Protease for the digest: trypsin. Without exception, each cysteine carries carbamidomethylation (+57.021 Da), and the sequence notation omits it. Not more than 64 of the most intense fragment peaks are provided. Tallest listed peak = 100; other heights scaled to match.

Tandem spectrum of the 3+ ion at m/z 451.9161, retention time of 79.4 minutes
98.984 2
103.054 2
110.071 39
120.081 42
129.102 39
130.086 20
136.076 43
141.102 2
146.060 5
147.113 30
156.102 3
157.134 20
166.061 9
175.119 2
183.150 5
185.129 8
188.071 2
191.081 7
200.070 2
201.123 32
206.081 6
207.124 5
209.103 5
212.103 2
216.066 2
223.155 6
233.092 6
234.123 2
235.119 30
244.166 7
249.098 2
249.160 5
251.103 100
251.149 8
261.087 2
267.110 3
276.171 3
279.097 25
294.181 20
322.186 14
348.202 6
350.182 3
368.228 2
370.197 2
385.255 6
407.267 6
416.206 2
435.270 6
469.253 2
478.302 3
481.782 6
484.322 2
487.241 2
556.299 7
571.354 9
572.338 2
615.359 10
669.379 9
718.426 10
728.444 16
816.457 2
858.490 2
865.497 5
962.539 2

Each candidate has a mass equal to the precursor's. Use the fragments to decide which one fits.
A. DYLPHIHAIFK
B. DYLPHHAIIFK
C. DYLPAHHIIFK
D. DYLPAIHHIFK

It's A: DYLPHIHAIFK.

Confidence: 0.99
Peak labels: 147.113 y1, 294.181 y2, 407.267 y3, 478.302 y4, 615.359 y5, 728.444 y6, 865.497 y7, 481.782 y8++, 279.097 b2, 370.197 b6++, 129.102 y1-H2O, 130.086 y1-NH3, 276.171 y2-H2O, 261.087 b2-H2O, 251.103 a2, 157.134 AI-CO internal, 185.129 AI internal, 207.124 PH-CO internal, 209.103 HA internal, 223.155 HI-CO internal, 235.119 PH internal, 251.149 HI internal, 322.186 IHA internal, 348.202 LPH internal, 435.270 IHAI internal, 469.253 HAIF internal, 556.299 PHIHA internal, 669.379 PHIHAI internal, 110.071 imm. H, 120.081 imm. F, 136.076 imm. Y